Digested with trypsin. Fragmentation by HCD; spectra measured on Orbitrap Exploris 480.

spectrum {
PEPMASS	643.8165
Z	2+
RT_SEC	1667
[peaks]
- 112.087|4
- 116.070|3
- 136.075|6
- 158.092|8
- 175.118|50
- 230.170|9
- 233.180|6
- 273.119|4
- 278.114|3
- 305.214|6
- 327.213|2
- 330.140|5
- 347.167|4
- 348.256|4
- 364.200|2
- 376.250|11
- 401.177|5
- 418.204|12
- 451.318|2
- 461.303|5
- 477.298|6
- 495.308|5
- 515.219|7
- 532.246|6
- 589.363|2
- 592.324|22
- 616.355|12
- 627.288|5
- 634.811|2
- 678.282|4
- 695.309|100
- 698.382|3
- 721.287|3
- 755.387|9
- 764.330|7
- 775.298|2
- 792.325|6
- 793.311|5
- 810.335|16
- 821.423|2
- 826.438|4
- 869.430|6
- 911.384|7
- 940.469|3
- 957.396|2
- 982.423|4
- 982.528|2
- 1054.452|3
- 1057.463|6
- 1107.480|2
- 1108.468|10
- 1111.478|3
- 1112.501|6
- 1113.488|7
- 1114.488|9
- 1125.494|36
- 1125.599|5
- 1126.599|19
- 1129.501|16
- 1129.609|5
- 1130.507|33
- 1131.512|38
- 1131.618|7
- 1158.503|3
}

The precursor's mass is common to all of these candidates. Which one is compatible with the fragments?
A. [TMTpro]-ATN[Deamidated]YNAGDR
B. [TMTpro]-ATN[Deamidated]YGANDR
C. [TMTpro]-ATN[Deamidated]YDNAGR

A. Matched b and y fragment ions: 13 for A, 10 for B and 10 for C.

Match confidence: high
Matched peaks:
mz,ion
695.31,y6
175.12,y1
592.32,b3
810.34,y7
418.20,y4
376.25,b1
755.39,b4
158.09,y1-NH3
911.38,y8
515.22,y5-NH3
792.33,y7-H2O
869.43,b5
477.30,b2
305.21,tag ion
136.08,Imm-Y
532.25,y5
330.14,y3-NH3
793.31,y7-NH3
401.18,y4-NH3
348.26,a1
273.12,y2-NH3
678.28,y6-NH3
112.09,Imm-R-NH3
347.17,y3
940.47,b6
278.11,int. YN
634.81,prec-H2O²⁺